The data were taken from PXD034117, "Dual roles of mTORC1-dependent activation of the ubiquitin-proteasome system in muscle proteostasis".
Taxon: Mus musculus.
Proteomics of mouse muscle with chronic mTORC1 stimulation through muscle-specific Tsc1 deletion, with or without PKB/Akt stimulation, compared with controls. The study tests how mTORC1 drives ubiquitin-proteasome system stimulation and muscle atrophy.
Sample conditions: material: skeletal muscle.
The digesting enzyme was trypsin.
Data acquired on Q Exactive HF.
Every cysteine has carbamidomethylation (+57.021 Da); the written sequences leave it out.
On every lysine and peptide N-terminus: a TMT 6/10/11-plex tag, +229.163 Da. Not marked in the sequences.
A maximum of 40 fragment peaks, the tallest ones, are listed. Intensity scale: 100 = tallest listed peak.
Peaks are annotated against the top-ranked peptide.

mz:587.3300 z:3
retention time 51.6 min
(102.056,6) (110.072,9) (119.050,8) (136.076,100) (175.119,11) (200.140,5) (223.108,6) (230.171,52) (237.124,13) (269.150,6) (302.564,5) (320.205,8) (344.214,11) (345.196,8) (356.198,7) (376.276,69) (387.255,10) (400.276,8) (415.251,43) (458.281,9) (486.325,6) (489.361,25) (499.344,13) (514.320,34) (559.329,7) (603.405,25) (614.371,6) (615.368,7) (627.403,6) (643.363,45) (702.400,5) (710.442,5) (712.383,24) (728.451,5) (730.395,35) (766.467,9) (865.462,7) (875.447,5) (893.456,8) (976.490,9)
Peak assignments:
imm. Y 136.076
y1 376.276
cleaved tag 230.171
b4 643.363
b2 415.251
b5 730.395
b3 514.320
y2 489.361
y3 603.405
b5-18 712.383
b1 344.214
a2 387.255
y4 766.467
b7-18 976.490
b6 893.456
a6 865.462
a4 615.368
imm. E 102.056
a3 486.325
a5 702.400
b6-18 875.447
First choice: NAVESYTYNIK
Certainty: very high, 99%
Runners-up: none found
PTMs: only the fixed ones | Molecular formula: C74[13C]8H128N16[15N]2O24 | Calculated mass: 1758.9558 Da | Bond coverage: 10 of 10 | Stretches of unproven order: none